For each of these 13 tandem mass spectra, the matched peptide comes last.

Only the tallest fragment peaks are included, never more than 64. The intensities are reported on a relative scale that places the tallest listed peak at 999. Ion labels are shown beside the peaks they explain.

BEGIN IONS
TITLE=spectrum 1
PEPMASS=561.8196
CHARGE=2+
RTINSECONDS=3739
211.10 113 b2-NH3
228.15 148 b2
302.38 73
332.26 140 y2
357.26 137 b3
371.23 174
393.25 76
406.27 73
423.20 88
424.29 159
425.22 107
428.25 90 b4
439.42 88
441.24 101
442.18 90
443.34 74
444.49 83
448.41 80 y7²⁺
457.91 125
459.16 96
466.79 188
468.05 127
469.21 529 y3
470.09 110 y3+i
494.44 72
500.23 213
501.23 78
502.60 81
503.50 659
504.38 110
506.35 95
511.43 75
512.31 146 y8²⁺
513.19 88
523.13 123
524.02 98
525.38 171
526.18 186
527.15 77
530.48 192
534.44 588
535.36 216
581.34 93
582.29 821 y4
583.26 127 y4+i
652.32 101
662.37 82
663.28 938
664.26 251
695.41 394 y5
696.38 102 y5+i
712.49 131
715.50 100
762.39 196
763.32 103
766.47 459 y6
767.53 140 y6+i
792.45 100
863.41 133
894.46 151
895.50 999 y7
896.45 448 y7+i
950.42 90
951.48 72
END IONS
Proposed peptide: VQEAIIHFR(+10)
Probability: 99%
Chemical formula: C45[13C]6H81N11[15N]4O13
Theoretical neutral mass: 1121.6221 Da
Bonds covered: 7 of 8
Protein: Anaphase-promoting complex subunit 7 (ANAPC7, Q9UJX3)
Protein positions: 355-363

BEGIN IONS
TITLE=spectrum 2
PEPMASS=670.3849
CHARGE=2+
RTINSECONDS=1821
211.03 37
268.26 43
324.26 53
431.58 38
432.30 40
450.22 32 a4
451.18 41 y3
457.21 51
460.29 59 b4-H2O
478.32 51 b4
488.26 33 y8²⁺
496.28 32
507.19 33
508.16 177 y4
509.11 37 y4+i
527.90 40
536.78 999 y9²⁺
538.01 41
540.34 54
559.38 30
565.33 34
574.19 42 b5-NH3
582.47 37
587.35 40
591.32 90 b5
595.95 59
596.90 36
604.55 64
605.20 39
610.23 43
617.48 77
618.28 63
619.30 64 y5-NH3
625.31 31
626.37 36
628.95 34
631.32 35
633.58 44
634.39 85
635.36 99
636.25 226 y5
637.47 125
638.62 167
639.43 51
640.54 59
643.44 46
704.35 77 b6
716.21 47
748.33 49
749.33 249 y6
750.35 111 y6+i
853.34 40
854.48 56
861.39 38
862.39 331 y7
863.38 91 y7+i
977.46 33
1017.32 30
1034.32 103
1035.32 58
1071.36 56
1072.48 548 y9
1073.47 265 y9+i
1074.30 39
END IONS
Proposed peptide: MK(+8)PILLQGHER(+10)
Probability: 99%
Chemical formula: C46[13C]12H100N12[15N]6O15S
Theoretical neutral mass: 1338.7561 Da
Bonds covered: 7 of 10
Protein: Eukaryotic translation initiation factor 3 subunit I (EIF3I, Q13347)
Protein positions: 1-11

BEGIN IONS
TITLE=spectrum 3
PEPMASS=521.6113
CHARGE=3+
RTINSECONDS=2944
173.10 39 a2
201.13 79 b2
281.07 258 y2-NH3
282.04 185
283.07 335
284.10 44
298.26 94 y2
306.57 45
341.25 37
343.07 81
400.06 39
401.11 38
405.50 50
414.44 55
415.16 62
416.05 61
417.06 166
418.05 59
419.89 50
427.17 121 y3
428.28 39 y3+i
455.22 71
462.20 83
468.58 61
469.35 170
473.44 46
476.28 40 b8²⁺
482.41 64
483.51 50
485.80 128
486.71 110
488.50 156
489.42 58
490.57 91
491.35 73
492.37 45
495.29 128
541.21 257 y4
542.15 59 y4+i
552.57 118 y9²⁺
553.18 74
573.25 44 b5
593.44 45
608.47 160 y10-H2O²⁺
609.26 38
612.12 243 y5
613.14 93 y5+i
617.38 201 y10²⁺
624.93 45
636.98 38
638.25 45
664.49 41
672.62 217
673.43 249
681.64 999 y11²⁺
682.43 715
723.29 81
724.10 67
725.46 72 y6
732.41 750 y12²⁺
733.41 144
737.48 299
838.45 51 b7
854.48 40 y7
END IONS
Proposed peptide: VTEENK(+8)ELANELR(+10)
Probability: 99%
Chemical formula: C52[13C]12H109N13[15N]6O25
Theoretical neutral mass: 1561.8067 Da
Bonds covered: 11 of 12
Protein: Thrombospondin-1 (THBS1, P07996)
Protein positions: 301-313

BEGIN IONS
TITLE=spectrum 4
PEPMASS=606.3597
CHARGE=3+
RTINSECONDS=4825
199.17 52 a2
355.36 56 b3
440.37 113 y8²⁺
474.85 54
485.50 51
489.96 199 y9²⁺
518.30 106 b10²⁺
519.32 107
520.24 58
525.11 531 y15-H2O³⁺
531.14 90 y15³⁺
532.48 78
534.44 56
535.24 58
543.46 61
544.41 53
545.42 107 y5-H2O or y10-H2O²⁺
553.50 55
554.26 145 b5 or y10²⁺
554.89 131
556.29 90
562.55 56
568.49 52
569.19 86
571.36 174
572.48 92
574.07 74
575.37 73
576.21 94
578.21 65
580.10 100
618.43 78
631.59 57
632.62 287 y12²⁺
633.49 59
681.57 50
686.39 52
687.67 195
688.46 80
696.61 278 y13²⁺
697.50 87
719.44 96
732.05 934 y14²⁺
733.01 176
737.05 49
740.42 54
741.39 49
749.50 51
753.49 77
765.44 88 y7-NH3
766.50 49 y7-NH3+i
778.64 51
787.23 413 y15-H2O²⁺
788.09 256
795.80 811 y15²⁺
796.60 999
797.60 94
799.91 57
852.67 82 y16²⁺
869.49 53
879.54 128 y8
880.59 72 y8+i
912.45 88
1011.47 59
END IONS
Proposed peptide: LLQAQGVEVPSK(+4)DSLPK(+4)
Probability: 90%
Chemical formula: C80H129[2H]8N21O26
Theoretical neutral mass: 1816.0546 Da
Bonds covered: 8 of 16
Protein: Eukaryotic translation initiation factor 5B (EIF5B, O60841)
Protein positions: 425-441

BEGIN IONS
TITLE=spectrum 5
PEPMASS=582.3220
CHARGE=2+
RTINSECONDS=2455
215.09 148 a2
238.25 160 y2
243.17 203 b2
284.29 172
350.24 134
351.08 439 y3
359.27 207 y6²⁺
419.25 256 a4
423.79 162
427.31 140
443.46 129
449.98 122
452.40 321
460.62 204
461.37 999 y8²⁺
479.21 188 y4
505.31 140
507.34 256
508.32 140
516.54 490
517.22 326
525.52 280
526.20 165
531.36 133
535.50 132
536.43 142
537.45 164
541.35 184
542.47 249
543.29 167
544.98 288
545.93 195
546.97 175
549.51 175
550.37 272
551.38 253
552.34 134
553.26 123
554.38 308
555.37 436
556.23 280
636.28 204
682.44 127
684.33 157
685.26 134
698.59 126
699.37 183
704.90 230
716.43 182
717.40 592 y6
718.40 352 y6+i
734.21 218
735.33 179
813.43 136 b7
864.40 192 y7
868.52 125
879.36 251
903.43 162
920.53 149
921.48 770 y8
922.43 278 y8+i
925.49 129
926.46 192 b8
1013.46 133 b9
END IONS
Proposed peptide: LEGFHTQISK(+4)
Probability: 99%
Chemical formula: C52H78[2H]4N14O16
Theoretical neutral mass: 1162.6284 Da
Bonds covered: 7 of 9
Protein: Proteasome activator complex subunit 1 (PSME1, Q06323)
Protein positions: 167-176

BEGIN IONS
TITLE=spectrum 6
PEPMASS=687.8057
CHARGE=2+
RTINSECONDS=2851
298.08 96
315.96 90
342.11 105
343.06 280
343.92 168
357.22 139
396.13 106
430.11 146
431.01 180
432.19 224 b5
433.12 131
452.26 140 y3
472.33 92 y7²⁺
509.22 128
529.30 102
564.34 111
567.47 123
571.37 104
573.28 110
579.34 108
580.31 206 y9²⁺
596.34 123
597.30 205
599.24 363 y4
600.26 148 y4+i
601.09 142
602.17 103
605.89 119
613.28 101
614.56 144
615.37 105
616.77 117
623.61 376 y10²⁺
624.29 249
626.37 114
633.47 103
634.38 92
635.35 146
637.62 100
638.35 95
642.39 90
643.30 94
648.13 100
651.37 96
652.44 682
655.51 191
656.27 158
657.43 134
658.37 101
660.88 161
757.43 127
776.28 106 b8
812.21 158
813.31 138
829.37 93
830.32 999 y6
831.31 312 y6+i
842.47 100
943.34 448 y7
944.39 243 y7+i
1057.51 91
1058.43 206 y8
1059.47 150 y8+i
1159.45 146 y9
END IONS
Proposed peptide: GASTDIC(cam)AFC(cam)HK(+8)
Probability: 99%
Chemical formula: C50[13C]6H87N15[15N]2O19S2
Theoretical neutral mass: 1373.5948 Da
Bonds covered: 7 of 11
Protein: Filamin-binding LIM protein 1 (FBLIM1, Q8WUP2)
Protein positions: 177-188

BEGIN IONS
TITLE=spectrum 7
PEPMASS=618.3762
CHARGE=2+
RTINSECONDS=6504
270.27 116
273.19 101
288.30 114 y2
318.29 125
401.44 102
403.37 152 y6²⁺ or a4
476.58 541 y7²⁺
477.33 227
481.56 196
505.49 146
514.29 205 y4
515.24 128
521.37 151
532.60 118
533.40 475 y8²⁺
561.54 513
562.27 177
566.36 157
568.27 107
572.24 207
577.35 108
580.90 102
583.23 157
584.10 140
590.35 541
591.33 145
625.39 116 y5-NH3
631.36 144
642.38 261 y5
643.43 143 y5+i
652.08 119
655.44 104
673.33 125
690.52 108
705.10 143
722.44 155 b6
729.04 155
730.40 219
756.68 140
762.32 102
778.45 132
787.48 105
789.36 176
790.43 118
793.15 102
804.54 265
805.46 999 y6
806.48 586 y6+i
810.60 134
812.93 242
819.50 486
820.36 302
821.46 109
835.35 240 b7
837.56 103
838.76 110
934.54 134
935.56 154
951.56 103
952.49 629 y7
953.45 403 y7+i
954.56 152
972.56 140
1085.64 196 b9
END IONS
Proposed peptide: LGLFYQLLHK(+4)
Probability: 99%
Chemical formula: C61H90[2H]4N14O13
Theoretical neutral mass: 1234.7376 Da
Bonds covered: 8 of 9
Protein: 2-hydroxyacyl-CoA lyase 2 (ILVBL, A1L0T0)
Protein positions: 36-45

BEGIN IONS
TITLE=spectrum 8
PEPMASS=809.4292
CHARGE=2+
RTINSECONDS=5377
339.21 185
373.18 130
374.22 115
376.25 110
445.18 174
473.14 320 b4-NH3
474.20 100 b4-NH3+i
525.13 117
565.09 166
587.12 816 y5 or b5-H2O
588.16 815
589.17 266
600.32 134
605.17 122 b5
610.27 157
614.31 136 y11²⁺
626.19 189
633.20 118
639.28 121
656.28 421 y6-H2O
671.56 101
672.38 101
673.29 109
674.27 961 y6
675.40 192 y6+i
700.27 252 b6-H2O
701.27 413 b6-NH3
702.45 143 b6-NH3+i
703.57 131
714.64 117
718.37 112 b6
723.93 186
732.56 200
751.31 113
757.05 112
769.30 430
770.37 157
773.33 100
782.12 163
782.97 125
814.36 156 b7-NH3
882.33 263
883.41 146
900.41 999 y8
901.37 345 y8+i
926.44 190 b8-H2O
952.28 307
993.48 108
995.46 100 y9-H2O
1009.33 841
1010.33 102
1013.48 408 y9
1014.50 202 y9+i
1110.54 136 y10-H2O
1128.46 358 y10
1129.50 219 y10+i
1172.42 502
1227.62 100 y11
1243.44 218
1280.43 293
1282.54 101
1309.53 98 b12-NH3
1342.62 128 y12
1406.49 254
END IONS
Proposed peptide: QFDVDILISGHTHK(+8)
Probability: 99%
Chemical formula: C66[13C]6H112N18[15N]2O22
Theoretical neutral mass: 1616.8402 Da
Bonds covered: 6 of 13
Protein: Vacuolar protein sorting-associated protein 29 (VPS29, Q9UBQ0)
Protein positions: 105-118

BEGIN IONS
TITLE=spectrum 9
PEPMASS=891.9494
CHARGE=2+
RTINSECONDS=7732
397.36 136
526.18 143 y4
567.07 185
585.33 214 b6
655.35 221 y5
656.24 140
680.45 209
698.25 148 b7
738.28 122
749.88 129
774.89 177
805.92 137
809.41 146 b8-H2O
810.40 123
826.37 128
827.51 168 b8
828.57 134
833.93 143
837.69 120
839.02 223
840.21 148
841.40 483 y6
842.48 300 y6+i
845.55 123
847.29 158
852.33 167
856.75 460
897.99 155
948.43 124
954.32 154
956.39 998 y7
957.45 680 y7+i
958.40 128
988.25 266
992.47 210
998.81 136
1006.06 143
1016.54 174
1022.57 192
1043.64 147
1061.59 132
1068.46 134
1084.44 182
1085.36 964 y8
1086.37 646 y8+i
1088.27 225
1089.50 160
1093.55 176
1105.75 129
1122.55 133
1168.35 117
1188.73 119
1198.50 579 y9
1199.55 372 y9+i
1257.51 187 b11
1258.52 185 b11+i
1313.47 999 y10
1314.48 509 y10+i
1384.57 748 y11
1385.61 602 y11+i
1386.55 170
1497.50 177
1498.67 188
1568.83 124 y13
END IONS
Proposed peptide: LTALADLEDWEELEK(+8)
Probability: 99%
Chemical formula: C73[13C]6H123N15[15N]2O29
Theoretical neutral mass: 1781.8815 Da
Bonds covered: 9 of 14
Protein: Vacuolar protein sorting-associated protein 16 homolog (VPS16, Q9H269)
Protein positions: 731-745

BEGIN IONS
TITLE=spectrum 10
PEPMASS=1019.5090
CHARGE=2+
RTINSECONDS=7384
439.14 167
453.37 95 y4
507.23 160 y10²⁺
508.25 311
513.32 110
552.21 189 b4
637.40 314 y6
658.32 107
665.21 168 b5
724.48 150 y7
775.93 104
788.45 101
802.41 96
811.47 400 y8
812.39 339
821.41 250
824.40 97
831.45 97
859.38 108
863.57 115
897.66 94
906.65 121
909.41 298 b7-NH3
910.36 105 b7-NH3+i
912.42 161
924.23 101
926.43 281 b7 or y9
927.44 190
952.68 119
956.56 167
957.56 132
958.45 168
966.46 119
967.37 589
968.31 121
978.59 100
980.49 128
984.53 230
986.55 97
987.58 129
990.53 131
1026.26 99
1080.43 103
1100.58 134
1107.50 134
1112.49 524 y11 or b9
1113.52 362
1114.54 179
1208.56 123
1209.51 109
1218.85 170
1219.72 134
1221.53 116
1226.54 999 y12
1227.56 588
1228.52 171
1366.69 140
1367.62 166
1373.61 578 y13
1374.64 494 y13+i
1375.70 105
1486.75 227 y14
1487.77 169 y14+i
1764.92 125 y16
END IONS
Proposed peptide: IC(cam)DYLFNVSDSSALNLAK(+8)
Probability: 99%
Chemical formula: C83[13C]6H140N20[15N]2O30S
Theoretical neutral mass: 2036.9968 Da
Bonds covered: 9 of 17
Protein: Double-stranded RNA-specific adenosine deaminase (ADAR, P55265)
Protein positions: 303-320

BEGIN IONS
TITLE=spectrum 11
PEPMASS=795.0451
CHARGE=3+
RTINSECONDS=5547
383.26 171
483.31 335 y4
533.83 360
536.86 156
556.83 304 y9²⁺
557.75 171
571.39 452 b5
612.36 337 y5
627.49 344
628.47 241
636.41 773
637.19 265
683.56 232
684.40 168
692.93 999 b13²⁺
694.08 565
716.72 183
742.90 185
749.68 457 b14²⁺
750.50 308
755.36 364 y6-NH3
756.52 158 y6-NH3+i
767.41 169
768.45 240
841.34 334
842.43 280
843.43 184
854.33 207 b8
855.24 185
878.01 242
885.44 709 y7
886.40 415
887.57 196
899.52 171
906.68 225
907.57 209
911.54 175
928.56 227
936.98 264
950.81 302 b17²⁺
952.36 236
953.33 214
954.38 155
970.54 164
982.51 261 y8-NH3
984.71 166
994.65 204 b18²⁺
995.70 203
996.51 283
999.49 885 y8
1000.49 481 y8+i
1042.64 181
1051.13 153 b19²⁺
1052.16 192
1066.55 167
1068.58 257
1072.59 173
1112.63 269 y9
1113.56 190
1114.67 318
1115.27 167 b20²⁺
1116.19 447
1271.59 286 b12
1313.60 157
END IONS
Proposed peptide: GEMSR(+10)PGEVC(cam)SALNLC(cam)ESLQK(+8)
Probability: 99%
Chemical formula: C83[13C]12H161N23[15N]6O35S3
Theoretical neutral mass: 2382.1097 Da
Bonds covered: 10 of 20
Protein: Prosaposin (PSAP, P07602)
Protein positions: 123-143

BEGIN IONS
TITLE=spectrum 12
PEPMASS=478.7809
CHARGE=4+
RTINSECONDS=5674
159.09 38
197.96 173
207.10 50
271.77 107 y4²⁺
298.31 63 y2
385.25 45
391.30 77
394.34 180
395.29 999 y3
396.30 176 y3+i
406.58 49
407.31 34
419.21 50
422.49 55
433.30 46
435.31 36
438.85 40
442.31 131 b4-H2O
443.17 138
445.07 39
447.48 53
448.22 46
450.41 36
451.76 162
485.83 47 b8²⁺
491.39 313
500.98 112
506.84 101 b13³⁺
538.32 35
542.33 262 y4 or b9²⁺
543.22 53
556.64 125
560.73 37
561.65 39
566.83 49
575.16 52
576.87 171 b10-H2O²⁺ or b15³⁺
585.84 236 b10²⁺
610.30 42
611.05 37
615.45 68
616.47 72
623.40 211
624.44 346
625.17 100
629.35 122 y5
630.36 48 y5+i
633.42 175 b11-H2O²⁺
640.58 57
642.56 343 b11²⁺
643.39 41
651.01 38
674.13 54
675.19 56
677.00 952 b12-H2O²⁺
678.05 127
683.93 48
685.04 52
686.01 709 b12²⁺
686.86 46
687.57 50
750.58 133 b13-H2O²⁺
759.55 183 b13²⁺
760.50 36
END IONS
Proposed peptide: IIK(+8)PC(cam)NHVLSLSFPIR(+10)
Probability: 90%
Chemical formula: C75[13C]12H144N18[15N]6O21S
Theoretical neutral mass: 1911.0883 Da
Bonds covered: 6 of 15

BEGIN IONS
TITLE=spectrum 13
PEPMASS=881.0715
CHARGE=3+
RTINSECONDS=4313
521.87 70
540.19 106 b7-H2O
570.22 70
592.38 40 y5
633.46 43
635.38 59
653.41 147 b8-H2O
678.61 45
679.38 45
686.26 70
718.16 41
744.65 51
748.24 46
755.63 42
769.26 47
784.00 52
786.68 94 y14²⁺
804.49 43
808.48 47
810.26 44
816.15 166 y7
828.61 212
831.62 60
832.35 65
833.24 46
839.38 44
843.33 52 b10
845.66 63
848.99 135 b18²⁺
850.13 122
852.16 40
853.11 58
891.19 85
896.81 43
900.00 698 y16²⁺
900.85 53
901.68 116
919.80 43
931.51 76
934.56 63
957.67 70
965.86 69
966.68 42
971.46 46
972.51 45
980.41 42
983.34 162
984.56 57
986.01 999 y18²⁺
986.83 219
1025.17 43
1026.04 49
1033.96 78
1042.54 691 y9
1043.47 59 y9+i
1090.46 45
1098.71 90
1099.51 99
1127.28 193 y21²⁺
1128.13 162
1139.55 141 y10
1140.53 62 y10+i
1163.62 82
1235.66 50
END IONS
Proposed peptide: ATGSAGLLGDPEC(cam)EGSPPEHSPEQGR(+6)
Probability: 90%
Chemical formula: C101[13C]6H167N33O43S
Theoretical neutral mass: 2640.1818 Da
Bonds covered: 9 of 25
Protein: Brefeldin A-inhibited guanine nucleotide-exchange protein 3 (ARFGEF3, Q5TH69)
Protein positions: 1046-1071

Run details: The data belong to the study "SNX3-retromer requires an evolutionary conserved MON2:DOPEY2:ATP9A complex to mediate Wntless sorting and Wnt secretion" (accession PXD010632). The origin of the sample is Homo sapiens. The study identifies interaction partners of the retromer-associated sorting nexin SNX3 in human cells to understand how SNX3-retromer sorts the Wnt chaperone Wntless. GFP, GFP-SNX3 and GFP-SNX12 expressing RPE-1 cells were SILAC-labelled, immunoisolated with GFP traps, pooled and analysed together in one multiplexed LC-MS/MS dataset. Sample conditions: strain: RPE-1; material: cell lysate; extract: GFP nanotrap immunoprecipitation; silac channels: GFP (light), GFP-SNX3 (medium), GFP-SNX12 (heavy). The digest was prepared with trypsin. Which instrument and fragmentation? LTQ Orbitrap Velos and CID. MS2 resolution: low (0.5 m/z tolerance).